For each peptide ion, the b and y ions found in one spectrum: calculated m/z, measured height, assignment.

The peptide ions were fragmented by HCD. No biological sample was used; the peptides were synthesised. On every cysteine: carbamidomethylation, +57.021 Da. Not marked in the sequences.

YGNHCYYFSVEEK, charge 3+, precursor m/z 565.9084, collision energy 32
147.113 14 y1
221.092 3 b2
276.155 40 y2
316.616 3 b5++
369.687 4 y6++
398.148 5 b6++
405.198 29 y3
472.194 6 b4
479.679 4 b7++
504.266 29 y4
553.213 1 b8++
591.298 100 y5
596.729 1 b9++
632.225 24 b5
681.295 10 y10++
738.367 82 y6
766.827 13 y12++
795.288 48 b6
901.430 20 y7
958.351 24 b7
1064.494 4 y8
1105.420 2 b8
1192.452 1 b9
1224.524 6 y9

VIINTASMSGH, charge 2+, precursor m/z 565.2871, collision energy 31
156.077 21 y1
213.098 13 y2
213.160 100 b2
300.130 26 y3
326.244 8 b3
431.171 14 y4
440.287 3 b4
459.211 4 y9++
518.203 34 y5
541.334 1 b5
589.240 30 y6
690.288 35 y7
804.331 58 y8
917.415 69 y9
1030.499 4 y10

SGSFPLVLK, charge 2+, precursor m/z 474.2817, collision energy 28
145.061 24 b2
147.113 7 y1
232.093 19 b3
260.197 11 y2
285.205 13 y5++
358.739 6 y6++
359.265 6 y3
379.161 1 b4
472.349 4 y4
569.402 100 y5
716.471 25 y6
803.503 27 y7
860.524 12 y8

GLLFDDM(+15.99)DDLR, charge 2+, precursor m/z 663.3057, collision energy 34
171.113 69 b2
175.119 41 y1
284.197 56 b3
288.203 95 y2
390.663 4 y6++
403.230 21 y3
431.265 3 b4
448.177 3 y7++
518.257 12 y4
521.711 18 y8++
578.253 4 y9++
665.292 22 y5
780.319 43 y6
895.346 100 y7
1042.415 98 y8
1155.499 20 y9

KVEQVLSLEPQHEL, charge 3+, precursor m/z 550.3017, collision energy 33
132.102 26 y1
228.171 4 b2
261.145 2 y2
292.674 3 b5++
312.161 44 y5++
349.216 4 b6++
357.213 4 b3
392.732 14 b7++
398.203 75 y3
485.272 28 b4
526.262 7 y4
584.340 63 b5
623.315 100 y5
694.880 1 b12++
697.424 16 b6
752.357 9 y6
759.402 2 b13++
784.456 24 b7
865.441 5 y7
897.540 12 b8
952.473 12 y8
1026.583 3 b9

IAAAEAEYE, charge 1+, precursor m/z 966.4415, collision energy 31
148.060 14 y1
185.128 51 b2
256.166 100 b3
311.124 86 y2
327.203 55 b4
456.245 77 b5
527.282 64 b6
656.325 54 b7

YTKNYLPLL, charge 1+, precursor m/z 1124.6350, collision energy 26
342.239 8 y3
393.213 3 b3
455.323 4 y4
507.256 7 b4
670.320 17 b5
783.404 100 b6
860.524 4 y7
880.456 4 b7
993.540 13 b8

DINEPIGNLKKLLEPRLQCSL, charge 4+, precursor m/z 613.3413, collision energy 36
132.102 100 y1
219.134 47 y2
229.118 80 b2
343.161 40 b3
379.165 13 y3
472.204 13 b4
611.019 7 b16+++
660.387 60 y17+++
856.498 13 y14++
873.461 67 y7
885.009 47 y15++
916.025 13 b16++
941.551 13 y16++
990.077 100 y17++
1002.504 20 y8
1115.588 20 y9
1116.612 7 b19++
1228.672 13 y10

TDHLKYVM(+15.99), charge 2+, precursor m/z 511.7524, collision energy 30
166.053 68 y1
217.082 9 b2
265.122 18 y2
354.141 34 b3
379.695 3 b6++
403.715 100 y6++
428.185 7 y3
429.229 13 b7++
461.229 21 y7++
467.225 15 b4
556.280 19 y4
595.320 8 b5
669.364 30 y5
758.383 13 b6
806.423 11 y6
857.452 17 b7
921.450 2 y7

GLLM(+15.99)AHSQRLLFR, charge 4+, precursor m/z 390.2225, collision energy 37
171.113 12 b2
175.119 62 y1
322.187 19 y2
352.874 27 y8+++
376.553 3 y9+++
416.761 11 y6++
425.564 3 y10+++
435.271 18 y3
460.277 80 y7++
528.807 68 y8++
548.355 21 y4
564.325 100 y9++
637.843 5 y10++
919.547 4 y7

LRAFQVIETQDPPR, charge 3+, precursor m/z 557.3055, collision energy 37
175.119 15 y1
185.116 2 y3++
270.192 1 b2
272.172 4 y2
308.682 6 b5++
358.216 2 b6++
369.224 100 y3
484.251 4 y4
488.298 7 b4
612.310 4 y5
616.357 31 b5
713.358 10 y6
715.425 33 b6
828.509 6 b7
842.400 12 y7
955.484 3 y8
957.552 5 b8

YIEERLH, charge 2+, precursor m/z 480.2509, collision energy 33
156.077 13 y1
269.161 2 y2
277.155 6 b2
342.177 2 y5++
398.719 8 y6++
425.262 4 y3
554.305 19 y4
683.347 100 y5
691.341 6 b5
796.431 25 y6
804.425 2 b6